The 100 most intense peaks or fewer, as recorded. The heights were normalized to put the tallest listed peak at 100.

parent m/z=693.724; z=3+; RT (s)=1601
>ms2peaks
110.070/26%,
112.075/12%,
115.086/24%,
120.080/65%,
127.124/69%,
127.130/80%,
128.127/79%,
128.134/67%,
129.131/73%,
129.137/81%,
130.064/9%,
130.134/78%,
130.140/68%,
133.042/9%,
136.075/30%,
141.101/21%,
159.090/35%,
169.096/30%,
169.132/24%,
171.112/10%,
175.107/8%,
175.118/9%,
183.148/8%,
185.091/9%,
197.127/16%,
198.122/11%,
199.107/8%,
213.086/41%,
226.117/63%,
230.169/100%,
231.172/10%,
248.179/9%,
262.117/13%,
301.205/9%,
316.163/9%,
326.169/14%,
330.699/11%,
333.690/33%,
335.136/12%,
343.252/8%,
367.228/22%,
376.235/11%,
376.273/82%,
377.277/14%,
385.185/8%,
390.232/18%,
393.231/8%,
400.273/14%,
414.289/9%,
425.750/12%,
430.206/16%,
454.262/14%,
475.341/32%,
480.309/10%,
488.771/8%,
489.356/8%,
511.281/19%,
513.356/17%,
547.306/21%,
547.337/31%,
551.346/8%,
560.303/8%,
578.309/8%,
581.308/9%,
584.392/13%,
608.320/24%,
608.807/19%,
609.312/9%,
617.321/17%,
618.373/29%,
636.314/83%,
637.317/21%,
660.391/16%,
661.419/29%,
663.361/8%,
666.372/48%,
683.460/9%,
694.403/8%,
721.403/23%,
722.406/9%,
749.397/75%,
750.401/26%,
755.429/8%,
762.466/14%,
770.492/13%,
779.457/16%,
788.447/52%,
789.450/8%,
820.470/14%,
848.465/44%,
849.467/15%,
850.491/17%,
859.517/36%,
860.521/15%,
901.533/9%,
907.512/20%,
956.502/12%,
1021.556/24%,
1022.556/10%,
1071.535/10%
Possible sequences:
- (tmt)-YGGELVPQFPTWVK(tmt)	0.99
PTMs: a TMT 6/10/11-plex tag on the N-terminus and a TMT 6/10/11-plex tag on K14
Molecular formula: C95[13C]8H153N19[15N]2O24
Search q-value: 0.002
Peak labels:
120.080,F immonium
127.124,reporter
127.130,reporter
128.127,reporter
128.134,reporter
129.131,reporter
129.137,reporter
130.134,reporter
130.140,reporter
136.075,Y immonium
159.090,W immonium
230.169,intact tag
231.172,intact tag iso1
376.273,y1
377.277,y1 iso1
385.185,PTW internal
393.231,b1
475.341,y2
608.320,a4
636.314,b4
637.317,b4 iso1
661.419,y3
721.403,a5
722.406,a5 iso1
749.397,b5
750.401,b5 iso1
762.466,y4
820.470,a6
848.465,b6
849.467,b6 iso1
859.517,y5
860.521,y5 iso1

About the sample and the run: The protease here was trypsin. Fragmented by HCD.